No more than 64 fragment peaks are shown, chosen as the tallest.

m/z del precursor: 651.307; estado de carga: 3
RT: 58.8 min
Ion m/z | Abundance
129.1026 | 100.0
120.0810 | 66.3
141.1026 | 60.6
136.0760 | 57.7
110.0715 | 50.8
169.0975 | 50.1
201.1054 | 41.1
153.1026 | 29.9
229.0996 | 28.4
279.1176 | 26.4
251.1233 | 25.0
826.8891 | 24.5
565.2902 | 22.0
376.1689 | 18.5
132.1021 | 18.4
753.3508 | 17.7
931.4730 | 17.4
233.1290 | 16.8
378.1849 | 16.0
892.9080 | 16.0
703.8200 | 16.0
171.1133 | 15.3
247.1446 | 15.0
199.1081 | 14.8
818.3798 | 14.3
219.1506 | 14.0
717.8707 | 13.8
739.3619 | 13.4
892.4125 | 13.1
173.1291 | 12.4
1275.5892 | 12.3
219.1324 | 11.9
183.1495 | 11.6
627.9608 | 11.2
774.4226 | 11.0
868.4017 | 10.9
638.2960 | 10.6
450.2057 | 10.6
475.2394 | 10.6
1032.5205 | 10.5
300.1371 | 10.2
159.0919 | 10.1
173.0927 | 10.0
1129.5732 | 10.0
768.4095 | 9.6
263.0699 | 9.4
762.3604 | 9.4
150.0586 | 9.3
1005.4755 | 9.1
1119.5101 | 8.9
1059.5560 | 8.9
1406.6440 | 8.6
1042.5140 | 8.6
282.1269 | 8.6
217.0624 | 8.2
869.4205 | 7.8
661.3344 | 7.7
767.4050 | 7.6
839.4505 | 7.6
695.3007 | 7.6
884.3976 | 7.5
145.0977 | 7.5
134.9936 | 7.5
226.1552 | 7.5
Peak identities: imm. F = 120.0810; a2 = 141.1026; imm. Y = 136.0760; imm. H = 110.0715; b2 = 169.0975; int(PM-CO) = 201.1054; int(PM) = 229.0996; int(MF) = 279.1176; int(MF-CO) = 251.1233; y14++ = 826.8891; int(PMF) = 376.1689; y1 = 132.1021; y13++ = 753.3508; int(MFV) = 378.1849; y15++ 13C = 892.9080; y12++ = 703.8200; int(FV) = 247.1446; y14-NH3++ = 818.3798; int(FV-CO) = 219.1506; y6 = 739.3619; y15++ = 892.4125; y11 = 1275.5892; y2 = 219.1324; y7 = 868.4017; y11++ = 638.2960; int(PMFV) = 475.2394; b3 = 300.1371; y8 = 1005.4755; y9 = 1119.5101; y12 = 1406.6440; b3-H2O = 282.1269; y12-NH3++ = 695.3007
Shortlist:
1. APMFVMGVNHEKYDNSL, probability 0.99
Chemical formula: C86H130N22O26S2 | Bond coverage: 11 of 16 | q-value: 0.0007 | Stretches of unproven order: A1-P2, G7-V8, K12-N15

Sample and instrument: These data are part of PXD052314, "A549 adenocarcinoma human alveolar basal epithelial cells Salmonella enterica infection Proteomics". Organisms in this study: Escherichia coli and Homo sapiens. Data were acquired on peptides that had not been treated with a protease. Acquisition: HCD on Orbitrap Exploris 480.